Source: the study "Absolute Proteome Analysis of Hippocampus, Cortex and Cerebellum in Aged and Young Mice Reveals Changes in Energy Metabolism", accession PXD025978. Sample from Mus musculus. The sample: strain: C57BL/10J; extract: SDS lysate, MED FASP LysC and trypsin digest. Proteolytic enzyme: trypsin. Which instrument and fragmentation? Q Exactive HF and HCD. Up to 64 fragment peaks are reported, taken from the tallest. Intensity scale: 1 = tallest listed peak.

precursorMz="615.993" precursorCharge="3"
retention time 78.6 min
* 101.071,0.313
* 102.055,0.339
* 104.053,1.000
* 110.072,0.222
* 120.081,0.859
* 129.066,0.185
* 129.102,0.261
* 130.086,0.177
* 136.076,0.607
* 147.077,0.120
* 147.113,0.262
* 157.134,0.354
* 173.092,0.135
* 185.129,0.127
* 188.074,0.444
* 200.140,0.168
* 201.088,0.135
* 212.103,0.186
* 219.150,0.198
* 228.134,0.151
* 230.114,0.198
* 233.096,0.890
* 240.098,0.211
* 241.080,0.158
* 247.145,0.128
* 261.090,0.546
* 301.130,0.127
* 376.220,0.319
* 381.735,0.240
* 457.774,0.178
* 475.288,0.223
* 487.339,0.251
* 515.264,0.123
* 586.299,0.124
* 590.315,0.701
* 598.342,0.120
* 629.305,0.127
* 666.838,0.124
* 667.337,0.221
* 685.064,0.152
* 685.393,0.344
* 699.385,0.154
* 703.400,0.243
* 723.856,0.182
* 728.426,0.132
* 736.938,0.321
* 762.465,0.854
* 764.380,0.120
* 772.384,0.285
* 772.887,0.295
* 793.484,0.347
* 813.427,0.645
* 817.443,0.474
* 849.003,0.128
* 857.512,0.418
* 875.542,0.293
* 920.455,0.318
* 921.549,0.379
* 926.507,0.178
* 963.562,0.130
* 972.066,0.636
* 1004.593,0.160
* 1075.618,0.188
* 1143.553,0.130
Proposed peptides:
* AIYHTLNLCNIDVTQK (prob. 0.99)
Modifications: none
Share of listed intensity explained: 34%
Backbone bonds with an ion: 11 of 15
Source protein: V-type proton ATPase 116 kDa subunit a 1 (Atp6v0a1, Q9Z1G4)
Organism: Mus musculus
Assignments: 101.071 imm. Q, 110.072 imm. H, 129.102 y1-H2O, 130.086 y1-NH3, 136.076 imm. Y, 147.113 y1, 157.134 a2, 185.129 b2, 376.220 y3, 475.288 y4, 515.264 b9 2+, 586.299 b5, 590.315 y5, 685.393 y6-H2O, 699.385 b6, 703.400 y6, 813.427 b7, 817.443 y7, 920.455 y8, 926.507 b8, 1143.553 b10
Probable second peptide in the scan: MEEQTQQIRLQAEIFQARLK, 4+, precursor 615.83. Ions: 261.090 b2, 487.339 y4, 762.465 y6, 875.542 y7, 1004.593 y8